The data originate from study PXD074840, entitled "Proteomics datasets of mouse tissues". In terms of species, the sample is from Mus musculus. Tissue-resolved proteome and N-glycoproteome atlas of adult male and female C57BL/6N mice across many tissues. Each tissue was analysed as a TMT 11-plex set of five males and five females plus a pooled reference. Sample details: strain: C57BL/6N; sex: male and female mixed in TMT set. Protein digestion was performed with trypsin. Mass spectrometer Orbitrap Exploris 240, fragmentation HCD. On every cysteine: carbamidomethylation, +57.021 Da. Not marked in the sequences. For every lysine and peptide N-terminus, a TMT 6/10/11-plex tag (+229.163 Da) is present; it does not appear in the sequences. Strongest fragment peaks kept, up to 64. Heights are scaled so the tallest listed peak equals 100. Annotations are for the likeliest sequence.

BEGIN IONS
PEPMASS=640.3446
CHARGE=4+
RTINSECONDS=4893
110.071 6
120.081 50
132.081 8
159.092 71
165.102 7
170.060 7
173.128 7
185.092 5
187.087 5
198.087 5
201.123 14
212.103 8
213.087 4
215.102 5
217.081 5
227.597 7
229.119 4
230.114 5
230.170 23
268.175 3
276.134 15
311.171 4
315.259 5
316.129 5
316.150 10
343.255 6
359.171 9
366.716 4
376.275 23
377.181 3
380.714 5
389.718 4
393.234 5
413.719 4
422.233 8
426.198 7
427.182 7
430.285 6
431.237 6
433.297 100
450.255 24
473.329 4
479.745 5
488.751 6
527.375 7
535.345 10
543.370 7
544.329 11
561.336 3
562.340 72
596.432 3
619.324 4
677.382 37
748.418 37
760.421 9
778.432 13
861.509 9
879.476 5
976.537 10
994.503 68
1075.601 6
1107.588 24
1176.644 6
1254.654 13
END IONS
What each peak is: 376.28 y(1), 433.30 y(2), 562.34 y(3), 748.42 y(4), 861.51 y(5), 976.54 y(6), 1075.60 y(7), 1176.64 y(8), 393.23 b(1), 450.26 b(2), 677.38 b(4), 778.43 b(5), 879.48 b(6), 994.50 b(7), 1107.59 b(8), 1254.65 b(9), 544.33 y(3)-H2O, 760.42 b(5)-H2O, 535.35 a(3), 173.13 int TV-CO, 201.12 int TV, 212.10 int QT-H2O, 215.10 int VD, 217.08 int TD, 229.12 int DI, 230.11 int QT, 276.13 int FQ, 316.13 int WE, 316.15 int TVD, 359.17 int FQT-H2O, 377.18 int FQT, 120.08 imm(F), 159.09 imm(W), 230.17 whole tag
Peptide matches:
  YGINTTDIFQTVDLWEGK [near certain]
Mods: only the fixed ones
Formula: C112[13C]8H182N24[15N]2O35
Monoisotopic mass: 2557.3470 Da
Share of listed intensity explained: 82%
Backbone bonds with an ion: 16 of 17
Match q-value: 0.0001
Observed mass: 2557.349 Da
Residues the ladder does not order: I3-N4